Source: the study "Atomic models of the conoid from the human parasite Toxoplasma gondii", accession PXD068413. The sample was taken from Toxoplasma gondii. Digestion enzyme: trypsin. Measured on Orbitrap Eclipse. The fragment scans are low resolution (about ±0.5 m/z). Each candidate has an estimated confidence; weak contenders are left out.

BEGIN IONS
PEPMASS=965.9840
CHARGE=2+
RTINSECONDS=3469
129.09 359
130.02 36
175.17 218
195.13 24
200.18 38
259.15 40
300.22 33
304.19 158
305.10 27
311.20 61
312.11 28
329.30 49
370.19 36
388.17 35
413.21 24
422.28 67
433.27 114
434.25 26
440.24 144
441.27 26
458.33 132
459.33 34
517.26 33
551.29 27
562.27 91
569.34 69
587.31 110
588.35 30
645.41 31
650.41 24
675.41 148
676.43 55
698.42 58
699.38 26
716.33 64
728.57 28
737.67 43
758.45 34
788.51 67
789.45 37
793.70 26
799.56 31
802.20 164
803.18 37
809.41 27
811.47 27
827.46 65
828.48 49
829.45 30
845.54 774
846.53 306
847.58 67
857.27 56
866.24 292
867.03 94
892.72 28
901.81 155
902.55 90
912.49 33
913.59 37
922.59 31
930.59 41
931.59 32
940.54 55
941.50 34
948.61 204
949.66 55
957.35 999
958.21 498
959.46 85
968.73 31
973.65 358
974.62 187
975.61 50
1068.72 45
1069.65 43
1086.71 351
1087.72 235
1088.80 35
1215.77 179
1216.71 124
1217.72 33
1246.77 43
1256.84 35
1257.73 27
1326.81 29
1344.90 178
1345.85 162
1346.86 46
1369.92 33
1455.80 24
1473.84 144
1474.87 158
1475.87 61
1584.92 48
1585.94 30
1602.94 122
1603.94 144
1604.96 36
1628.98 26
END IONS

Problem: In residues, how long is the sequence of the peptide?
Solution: It has 16 residues.

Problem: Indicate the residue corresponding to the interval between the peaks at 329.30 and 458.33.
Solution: They sit 129.03 apart, and that matches glutamate (E) (residue mass 129.04).

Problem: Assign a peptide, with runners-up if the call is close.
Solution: EAKEEEELKGLLEEER
Confidence: secure

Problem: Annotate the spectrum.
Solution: y_1 = 175.17, y_2 = 304.19, b_3-H2O = 311.20, b_3 = 329.30, y_3 = 433.27, y_3 iso1 = 434.25, b_4-H2O = 440.24, b_4 = 458.33, b_4 iso1 = 459.33, y_4 = 562.27, b_5-H2O = 569.34, b_5 = 587.31, b_5 iso1 = 588.35, y_5 = 675.41, y_5 iso1 = 676.43, b_6-H2O = 698.42, b_6 = 716.33, y_12^2+ = 737.67, y_6 = 788.51, y_6 iso1 = 789.45, y_13^2+ = 802.20, b_7-H2O = 827.46, y_7 = 845.54, y_7 iso1 = 846.53, y_14^2+ = 866.24, y_15^2+ = 901.81, b_8-H2O = 940.54, precursor-H2O^2+ = 957.35, y_8 = 973.65, y_8 iso1 = 974.62, y_9 = 1086.71, y_9 iso1 = 1087.72, y_10 = 1215.77, y_10 iso1 = 1216.71, b_11 = 1256.84, b_11 iso1 = 1257.73, y_11-H2O = 1326.81, y_11 = 1344.90, y_11 iso1 = 1345.85, b_12 = 1369.92, y_12-H2O = 1455.80, y_12 = 1473.84, y_12 iso1 = 1474.87, y_13-H2O = 1584.92, y_13 = 1602.94, y_13 iso1 = 1603.94

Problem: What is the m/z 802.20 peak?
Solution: m/z 802.20 is y_13^2+: the last 13 residues (EEEELKGLLEEER), charge 2+.

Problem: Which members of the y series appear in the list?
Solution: y1, y2, y3, y4, y5, y6, y7, y8, y9, y10, y11, y12, y13, y14 and y15.